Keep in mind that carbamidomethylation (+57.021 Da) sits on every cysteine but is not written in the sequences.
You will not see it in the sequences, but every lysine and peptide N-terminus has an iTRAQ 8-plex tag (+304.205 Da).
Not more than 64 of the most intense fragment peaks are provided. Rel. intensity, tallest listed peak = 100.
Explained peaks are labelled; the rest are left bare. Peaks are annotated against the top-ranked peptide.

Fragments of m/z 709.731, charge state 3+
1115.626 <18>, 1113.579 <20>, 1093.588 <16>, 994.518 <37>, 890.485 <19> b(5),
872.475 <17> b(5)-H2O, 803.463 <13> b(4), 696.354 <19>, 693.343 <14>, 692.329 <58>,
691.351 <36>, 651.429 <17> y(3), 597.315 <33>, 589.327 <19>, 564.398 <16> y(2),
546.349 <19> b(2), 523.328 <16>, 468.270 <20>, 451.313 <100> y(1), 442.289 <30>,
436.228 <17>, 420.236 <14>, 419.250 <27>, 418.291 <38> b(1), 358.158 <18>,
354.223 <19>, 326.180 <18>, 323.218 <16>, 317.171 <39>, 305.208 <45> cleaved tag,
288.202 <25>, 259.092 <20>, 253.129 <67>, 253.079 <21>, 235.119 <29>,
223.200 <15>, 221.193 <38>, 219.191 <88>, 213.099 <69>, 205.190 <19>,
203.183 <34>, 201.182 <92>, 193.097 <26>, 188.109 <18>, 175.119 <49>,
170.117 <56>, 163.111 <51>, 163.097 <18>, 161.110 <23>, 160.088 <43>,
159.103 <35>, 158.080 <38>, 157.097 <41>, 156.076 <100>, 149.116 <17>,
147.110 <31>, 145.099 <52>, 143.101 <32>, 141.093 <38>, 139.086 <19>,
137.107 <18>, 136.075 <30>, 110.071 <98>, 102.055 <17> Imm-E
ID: LQQESIADEASSLK
Chance of being right: 90%
Modified residues: only the fixed ones
Formula: C77[13C]14H155N23[15N]2O32
From protein: Laminin subunit alpha (C7M84_002668, A0A423TQC0)
Species: Penaeus vannamei
Observed mass: 2126.171 Da
Order not fixed by the main ion series: Q3-E4, I6-S11

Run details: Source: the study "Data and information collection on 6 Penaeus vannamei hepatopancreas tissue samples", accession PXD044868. The material is from Penaeus vannamei. Conditions of this sample: material: hepatopancreas; treatment: white spot syndrome virus infection; time: 12 h post infection. Digestion was done with trypsin. The peptides were measured on Q Exactive HF.